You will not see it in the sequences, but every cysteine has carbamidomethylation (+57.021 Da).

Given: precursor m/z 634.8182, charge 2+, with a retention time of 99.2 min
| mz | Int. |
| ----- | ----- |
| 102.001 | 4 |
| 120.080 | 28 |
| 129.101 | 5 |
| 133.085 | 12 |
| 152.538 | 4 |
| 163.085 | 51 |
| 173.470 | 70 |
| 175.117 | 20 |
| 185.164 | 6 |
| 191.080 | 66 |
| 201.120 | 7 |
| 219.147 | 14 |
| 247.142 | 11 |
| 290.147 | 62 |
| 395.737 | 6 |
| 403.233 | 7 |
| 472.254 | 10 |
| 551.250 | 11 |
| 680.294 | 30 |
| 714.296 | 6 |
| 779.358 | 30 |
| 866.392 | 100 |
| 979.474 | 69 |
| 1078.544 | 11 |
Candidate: [+43.0058]-FVLSVENFDR
Match confidence: probable
Precursor error: +1.7 ppm | Backbone bonds with an ion: 8 of 9 | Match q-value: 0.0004 | Source protein: Collagen alpha-6(VI) chain-like protein (ROHU_011061, A0A498LVS1) | Protein positions: 746-755
Assignments:
y7 866.392
b8 979.474
b1 191.080
b2 290.147
a1 163.085
y6 779.358
y5 680.294
imm(F) 120.080
y1 175.117
y9 1078.544
y4 551.250
b4-H2O 472.254
b3 403.233
int LS 201.120

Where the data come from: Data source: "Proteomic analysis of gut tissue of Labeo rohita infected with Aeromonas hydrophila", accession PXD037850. This one is from Labeo rohita. SDS lysis, FASP trypsin digestion, C18 tip cleanup; 1 ug peptides on Easy-nLC 1200 with Orbitrap Fusion, 120 min gradient, DDA, label-free quantification. Recorded for this sample: material: intestine tissue; treatment: vehicle (PBS injection); time: 48 hours post infection. The peptides result from digestion with trypsin. The instrument was Orbitrap Fusion, and the fragmentation method was HCD.